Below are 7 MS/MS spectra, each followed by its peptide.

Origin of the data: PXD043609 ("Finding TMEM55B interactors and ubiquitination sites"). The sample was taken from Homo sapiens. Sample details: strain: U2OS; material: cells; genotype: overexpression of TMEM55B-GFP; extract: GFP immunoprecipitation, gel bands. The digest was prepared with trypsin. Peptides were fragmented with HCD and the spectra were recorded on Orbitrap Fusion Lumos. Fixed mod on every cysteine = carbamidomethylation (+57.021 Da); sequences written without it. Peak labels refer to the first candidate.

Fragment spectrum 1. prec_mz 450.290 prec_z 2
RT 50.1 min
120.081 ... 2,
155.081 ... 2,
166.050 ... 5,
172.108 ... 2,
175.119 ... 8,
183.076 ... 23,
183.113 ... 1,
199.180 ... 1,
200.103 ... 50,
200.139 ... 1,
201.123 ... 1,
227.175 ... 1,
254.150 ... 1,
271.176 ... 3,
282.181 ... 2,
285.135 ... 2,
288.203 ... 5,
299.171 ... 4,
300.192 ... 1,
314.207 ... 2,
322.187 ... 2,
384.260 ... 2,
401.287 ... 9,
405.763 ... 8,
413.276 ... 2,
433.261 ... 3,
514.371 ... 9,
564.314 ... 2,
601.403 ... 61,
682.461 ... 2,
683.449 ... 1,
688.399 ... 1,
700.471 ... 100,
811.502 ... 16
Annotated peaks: y1 +R = 175.119, y2 +I = 288.203, y3 +L = 401.287, y4 +L = 514.371, y5 +S = 601.403, y6 +V = 700.471, b2 +AQ = 200.103, b3 +V = 299.171, y3-NH3 = 384.260, y6-H2O = 682.461, y6-NH3 = 683.449, y7-NH3 = 811.502, y7-H2O^2 = 405.763, b2-NH3 = 183.076, a2 = 172.108, a3 = 271.176, SL-H2O internal = 183.113, LL-CO internal = 199.180, SL internal = 201.123, LL internal = 227.175, VSL-H2O internal = 282.181, VSL internal = 300.192, SLL internal = 314.207, VSLL internal = 413.276
Candidate sequences:
1) AQVSLLIR | 90%
Mods: none; Observed mass: 898.565 Da

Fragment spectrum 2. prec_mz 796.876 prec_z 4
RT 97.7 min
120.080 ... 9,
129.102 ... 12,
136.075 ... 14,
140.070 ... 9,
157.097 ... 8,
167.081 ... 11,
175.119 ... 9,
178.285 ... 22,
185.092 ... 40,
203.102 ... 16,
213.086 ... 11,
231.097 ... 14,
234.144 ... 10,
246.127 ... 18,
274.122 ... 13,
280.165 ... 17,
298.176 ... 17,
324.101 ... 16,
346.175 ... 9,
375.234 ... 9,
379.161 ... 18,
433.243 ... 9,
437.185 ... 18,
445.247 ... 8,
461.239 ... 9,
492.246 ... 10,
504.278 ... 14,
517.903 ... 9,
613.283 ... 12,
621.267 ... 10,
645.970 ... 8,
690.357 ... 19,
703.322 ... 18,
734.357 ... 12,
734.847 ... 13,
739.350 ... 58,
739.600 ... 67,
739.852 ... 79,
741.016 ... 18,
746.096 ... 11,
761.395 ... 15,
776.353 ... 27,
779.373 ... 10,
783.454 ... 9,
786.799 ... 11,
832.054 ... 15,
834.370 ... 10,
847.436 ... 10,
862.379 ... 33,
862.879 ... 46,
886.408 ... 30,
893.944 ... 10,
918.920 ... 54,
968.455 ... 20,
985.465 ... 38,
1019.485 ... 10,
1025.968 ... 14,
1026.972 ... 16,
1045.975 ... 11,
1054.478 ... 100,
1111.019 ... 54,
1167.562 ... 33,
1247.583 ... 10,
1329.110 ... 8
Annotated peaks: y1 +R = 175.119, y3 +LS = 375.234, y4 +E = 504.278, y5 +W = 690.357, y6 +A = 761.395, y7^2 +K = 445.247, y12^2 = 776.353, y12^3 = 517.903, y14^2 +GD = 862.379, y15^2 +L = 918.920, y16^2 +V = 968.455, y16^3 = 645.970, y17^2 +D = 1025.968, y18^2 +G = 1054.478, y18^3 = 703.322, y19^2 +L = 1111.019, y19^3 = 741.016, y21^2 +CL = 1247.583, y21^3 = 832.054, y22^2 +Y = 1329.110, y22^3 = 886.408, y25^3 +PSL = 985.465, y25^4 = 739.350, b2 +ET = 231.097, b2-H2O = 213.086, a2 = 203.102, PS-CO internal = 157.097, PS-H2O internal = 167.081, PS internal = 185.092, CL-CO internal = 246.127, CL internal = 274.122, PSL-H2O internal = 280.165, PSL internal = 298.176, YC internal = 324.101, LYC internal = 437.185, PSLY internal = 461.239, PSLYC internal = 621.267, PSLYCL internal = 734.357, Imm-Y = 136.075, y25^4 iso1 = 739.600, y25^4 iso2 = 739.852, y14^2 iso1 = 862.879
Candidate sequences:
1) ETPSLYCLLGDVLGDHSCYDKAWELSR | 99%
Mods: only the fixed ones; Observed mass: 3183.475 Da

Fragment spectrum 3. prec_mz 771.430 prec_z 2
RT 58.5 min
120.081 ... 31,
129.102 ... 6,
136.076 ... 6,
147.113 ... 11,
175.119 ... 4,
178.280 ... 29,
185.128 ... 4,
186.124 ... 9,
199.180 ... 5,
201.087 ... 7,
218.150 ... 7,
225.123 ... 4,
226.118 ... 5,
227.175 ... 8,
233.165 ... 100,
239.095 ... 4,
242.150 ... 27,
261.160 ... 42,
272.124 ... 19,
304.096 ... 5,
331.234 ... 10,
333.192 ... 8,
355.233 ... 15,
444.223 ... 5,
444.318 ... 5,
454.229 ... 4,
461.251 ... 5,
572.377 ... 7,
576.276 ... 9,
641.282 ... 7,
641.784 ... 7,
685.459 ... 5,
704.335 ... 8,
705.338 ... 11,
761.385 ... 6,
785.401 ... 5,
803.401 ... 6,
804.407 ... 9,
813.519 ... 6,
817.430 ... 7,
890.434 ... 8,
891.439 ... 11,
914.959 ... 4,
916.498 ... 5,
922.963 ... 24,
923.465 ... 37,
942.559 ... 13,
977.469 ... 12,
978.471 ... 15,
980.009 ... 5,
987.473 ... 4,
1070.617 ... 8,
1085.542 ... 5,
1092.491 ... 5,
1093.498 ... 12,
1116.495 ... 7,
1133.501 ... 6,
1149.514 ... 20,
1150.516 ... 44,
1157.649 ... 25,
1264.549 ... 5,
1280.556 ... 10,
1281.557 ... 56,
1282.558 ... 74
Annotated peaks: y1 +K = 147.113, y2 +A = 218.150, y3 +L = 331.234, y4 +I = 444.318, y5 +Q = 572.377, y6 +I = 685.459, y7 +Q = 813.519, y8 +E = 942.559, y9 +Q = 1070.617, y10 +S = 1157.649, b2 +EA = 201.087, b3 +A = 272.124, y1-H2O = 129.102, b5-H2O = 454.229
Candidate sequences:
1) EAALSQEQIQILAK | 90%
Mods: none; Observed mass: 1540.845 Da

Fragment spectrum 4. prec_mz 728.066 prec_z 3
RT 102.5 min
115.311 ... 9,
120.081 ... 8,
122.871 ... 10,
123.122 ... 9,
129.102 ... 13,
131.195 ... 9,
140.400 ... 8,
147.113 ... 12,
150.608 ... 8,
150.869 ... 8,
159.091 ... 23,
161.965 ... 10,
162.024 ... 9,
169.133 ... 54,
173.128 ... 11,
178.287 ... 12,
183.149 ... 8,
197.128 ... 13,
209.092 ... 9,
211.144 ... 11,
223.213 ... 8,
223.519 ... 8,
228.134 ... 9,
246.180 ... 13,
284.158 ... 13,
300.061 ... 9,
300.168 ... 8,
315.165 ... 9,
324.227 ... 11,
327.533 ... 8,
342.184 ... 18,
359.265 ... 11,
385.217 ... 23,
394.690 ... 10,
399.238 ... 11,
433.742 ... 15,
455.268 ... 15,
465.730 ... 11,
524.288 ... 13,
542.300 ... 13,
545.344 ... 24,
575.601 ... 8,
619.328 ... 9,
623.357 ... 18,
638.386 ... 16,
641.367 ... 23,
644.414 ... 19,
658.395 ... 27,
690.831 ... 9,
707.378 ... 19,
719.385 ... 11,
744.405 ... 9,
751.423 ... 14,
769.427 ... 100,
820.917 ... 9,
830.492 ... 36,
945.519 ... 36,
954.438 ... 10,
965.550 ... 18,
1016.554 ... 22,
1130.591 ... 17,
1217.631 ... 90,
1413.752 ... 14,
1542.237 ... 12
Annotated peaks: y1 +K = 147.113, y2 +V = 246.180, y3 +L = 359.265, y4 +W = 545.344, y5 +V = 644.414, y6 +W = 830.492, y7 +D = 945.519, y8 +A = 1016.554, y9 +N = 1130.591, y10 +S = 1217.631, y12 +PV = 1413.752, y12^2 = 707.378, b3 +MPL = 342.184, b4 +L = 455.268, b5 +S = 542.300, b6 +V = 641.367, b7 +Q = 769.427, b9 +PV = 965.550, y1-H2O = 129.102, b5-H2O = 524.288, b6-H2O = 623.357, b7-H2O = 751.423, PV-CO internal = 169.133, PL-CO internal = 183.149, PV internal = 197.128, PL internal = 211.144, VQ internal = 228.134, PVS internal = 284.158, WL internal = 300.168, SVQ internal = 315.165, PLL internal = 324.227, VWL internal = 399.238, PLLSVQ internal = 638.386, Imm-W = 159.091
Candidate sequences:
1) MPLLSVQPVSNADWVWLVK | 98%
Mods: none; Observed mass: 2181.176 Da

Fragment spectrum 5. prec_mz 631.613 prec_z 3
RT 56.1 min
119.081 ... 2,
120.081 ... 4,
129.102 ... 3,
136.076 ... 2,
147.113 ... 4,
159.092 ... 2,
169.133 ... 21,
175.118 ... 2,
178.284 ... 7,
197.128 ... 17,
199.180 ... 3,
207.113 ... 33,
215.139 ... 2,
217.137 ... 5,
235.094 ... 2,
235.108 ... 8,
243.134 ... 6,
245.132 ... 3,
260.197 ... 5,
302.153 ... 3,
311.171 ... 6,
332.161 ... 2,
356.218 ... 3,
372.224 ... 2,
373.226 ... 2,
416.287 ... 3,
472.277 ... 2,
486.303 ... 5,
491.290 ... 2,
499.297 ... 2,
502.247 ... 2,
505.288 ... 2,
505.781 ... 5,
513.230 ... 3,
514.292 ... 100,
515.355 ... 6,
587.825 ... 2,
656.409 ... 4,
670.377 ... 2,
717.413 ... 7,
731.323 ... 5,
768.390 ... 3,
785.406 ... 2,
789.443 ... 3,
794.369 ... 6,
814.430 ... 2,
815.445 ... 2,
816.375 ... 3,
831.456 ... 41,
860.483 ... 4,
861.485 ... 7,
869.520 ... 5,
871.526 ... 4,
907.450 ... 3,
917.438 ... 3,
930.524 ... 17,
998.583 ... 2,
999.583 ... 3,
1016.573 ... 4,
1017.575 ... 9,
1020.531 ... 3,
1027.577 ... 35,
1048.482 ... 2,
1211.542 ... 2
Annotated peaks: y1 +R = 175.118, y7 = 917.438, y8 +M = 1048.482, y9 +Y = 1211.542, y11^2 +SY = 731.323, y13^2 +GL = 816.375, Imm-F = 120.081, Imm-Y = 136.076
Candidate sequences:
1) TCGLSYYMGQHCFIR | 90%
Mods: only the fixed ones; Observed mass: 1891.817 Da

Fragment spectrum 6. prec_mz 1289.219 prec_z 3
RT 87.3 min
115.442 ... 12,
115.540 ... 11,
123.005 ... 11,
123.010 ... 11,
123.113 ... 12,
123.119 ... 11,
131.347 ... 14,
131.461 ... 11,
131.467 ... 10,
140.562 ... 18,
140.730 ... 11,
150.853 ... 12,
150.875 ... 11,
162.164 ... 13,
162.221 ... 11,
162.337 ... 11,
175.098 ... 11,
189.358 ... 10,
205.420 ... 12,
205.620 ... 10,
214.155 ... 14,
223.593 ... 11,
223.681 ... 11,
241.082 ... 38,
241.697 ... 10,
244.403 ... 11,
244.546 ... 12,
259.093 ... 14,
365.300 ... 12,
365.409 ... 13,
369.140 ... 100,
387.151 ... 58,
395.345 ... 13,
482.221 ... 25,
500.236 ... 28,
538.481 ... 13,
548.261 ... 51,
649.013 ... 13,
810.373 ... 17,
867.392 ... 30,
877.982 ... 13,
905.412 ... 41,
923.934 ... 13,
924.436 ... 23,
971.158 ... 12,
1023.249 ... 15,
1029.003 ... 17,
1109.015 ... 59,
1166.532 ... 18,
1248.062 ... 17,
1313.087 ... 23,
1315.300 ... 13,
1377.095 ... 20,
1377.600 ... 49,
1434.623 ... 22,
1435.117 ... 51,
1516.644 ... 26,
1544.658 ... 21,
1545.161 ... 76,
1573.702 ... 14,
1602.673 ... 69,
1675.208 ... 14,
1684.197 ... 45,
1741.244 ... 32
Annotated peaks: y4 = 548.261, y7 +ELD = 905.412, y14^2 = 867.392, y15^2 +L = 923.934, y17^2 +PI = 1029.003, y18^2 +C = 1109.015, y19^2 +D = 1166.532, y20^2 +Y = 1248.062, y22^2 +EE = 1377.095, y23^2 +D = 1434.623, y25^2 +GY = 1544.658, b2 +EE = 259.093, b3 +Q = 387.151, b4 +L = 500.236, b2-H2O = 241.082, b3-H2O = 369.140, b4-H2O = 482.221, y15^2 iso1 = 924.436, y22^2 iso1 = 1377.600, y23^2 iso1 = 1435.117
Candidate sequences:
1) EEQLYDGYDEEYDCPILDEDRVVDELDNQMR | 90%
Mods: only the fixed ones; Observed mass: 3864.635 Da

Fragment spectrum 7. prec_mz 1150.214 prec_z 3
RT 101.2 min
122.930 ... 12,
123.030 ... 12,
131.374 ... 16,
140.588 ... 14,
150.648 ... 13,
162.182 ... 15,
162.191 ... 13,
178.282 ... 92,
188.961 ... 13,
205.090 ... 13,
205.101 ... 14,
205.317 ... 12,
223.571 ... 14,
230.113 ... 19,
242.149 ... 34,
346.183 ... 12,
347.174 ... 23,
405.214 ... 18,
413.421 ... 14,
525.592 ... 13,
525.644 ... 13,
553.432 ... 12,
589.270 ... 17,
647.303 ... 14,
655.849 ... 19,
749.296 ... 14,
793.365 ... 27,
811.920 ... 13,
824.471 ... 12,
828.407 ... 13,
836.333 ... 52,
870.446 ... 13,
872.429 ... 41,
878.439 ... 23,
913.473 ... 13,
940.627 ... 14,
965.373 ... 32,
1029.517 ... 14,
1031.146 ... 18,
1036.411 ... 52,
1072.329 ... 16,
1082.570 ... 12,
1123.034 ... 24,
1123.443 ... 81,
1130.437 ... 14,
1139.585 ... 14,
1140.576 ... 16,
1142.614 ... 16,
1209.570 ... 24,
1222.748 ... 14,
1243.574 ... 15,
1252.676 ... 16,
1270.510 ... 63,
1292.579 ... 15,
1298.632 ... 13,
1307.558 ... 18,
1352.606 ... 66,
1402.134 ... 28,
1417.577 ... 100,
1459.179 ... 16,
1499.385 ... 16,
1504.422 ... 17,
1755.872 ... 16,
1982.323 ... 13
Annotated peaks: y3 +GNR = 346.183, y5 +EN = 589.270, y6 +C = 749.296, y7 +S = 836.333, y8 +E = 965.373, y9 +A = 1036.411, y10 +S = 1123.443, y11 +F = 1270.510, y12 +F = 1417.577, b8 = 872.429, b10 +PL = 1082.570, b11 +G = 1139.585, b12 +L = 1252.676, b17 = 1755.872, b17^2 = 878.439, b16-H2O^2 = 811.920, b24-NH3^2 = 1298.632
Candidate sequences:
1) GRPEVTTMPLGLGMTVDYIFFSAESCENGNR | 90%
Mods: only the fixed ones; Observed mass: 3447.620 Da